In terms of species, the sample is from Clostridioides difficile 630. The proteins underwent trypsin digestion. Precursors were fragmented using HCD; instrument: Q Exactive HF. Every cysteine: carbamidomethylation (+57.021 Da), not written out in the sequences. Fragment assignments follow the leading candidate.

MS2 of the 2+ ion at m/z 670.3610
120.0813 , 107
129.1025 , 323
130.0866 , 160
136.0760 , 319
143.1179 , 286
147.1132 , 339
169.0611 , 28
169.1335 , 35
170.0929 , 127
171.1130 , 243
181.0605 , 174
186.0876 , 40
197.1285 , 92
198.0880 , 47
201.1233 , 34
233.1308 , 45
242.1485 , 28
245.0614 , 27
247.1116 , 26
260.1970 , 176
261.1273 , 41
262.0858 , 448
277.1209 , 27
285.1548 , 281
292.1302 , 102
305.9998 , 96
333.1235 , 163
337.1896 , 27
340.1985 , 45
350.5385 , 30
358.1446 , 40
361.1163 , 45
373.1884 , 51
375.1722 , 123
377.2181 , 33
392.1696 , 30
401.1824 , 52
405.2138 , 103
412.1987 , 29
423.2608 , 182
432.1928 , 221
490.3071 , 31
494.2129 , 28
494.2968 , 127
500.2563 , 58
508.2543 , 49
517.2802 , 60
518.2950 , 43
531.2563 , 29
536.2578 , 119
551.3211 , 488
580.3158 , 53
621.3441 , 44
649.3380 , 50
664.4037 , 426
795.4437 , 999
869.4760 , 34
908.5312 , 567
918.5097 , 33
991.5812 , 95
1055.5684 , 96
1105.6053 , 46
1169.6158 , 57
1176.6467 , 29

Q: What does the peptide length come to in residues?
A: Number of residues: 12.

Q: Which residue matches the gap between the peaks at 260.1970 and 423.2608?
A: The gap equals 163.0638 and corresponds to tyrosine (Y), which has a residue mass of 163.0633.

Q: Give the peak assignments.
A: y1 (147.1132) | y2 (260.1970) | y3 (423.2608) | y4 (494.2968) | y5 (551.3211) | y6 (664.4037) | y7 (795.4437) | y8 (908.5312) | y9 (1055.5684) | y10 (1169.6158) | b2 (171.1130) | b3 (285.1548) | b4 (432.1928) | y1-H2O (129.1025) | y1-NH3 (130.0866) | y10-CH4SO (1105.6053) | y11-CH4SO (1176.6467) | a2 (143.1179) | internal AN (186.0876) | internal M(ox)I-CO (233.1308) | internal LGA (242.1485) | internal M(ox)I (261.1273) | internal NM(ox) (262.0858) | internal GAY (292.1302) | internal ANM(ox) (333.1235) | internal MLGA (373.1884) | internal NM(ox)I (375.1722) | internal M(ox)IM (392.1696) | internal LGAY (405.2138) | imm Y (136.0760)

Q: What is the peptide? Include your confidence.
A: VANM(ox)IMLGAYLK (prob. 99%)

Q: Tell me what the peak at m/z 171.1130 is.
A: Identity of m/z 171.1130: b2 - the first 2 residues (VA), charge 1+.

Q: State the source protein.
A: Ferredoxin/flavodoxin oxidoreductase,gamma subunit (CD630_01180, Q18CK6), residues 128 to 139.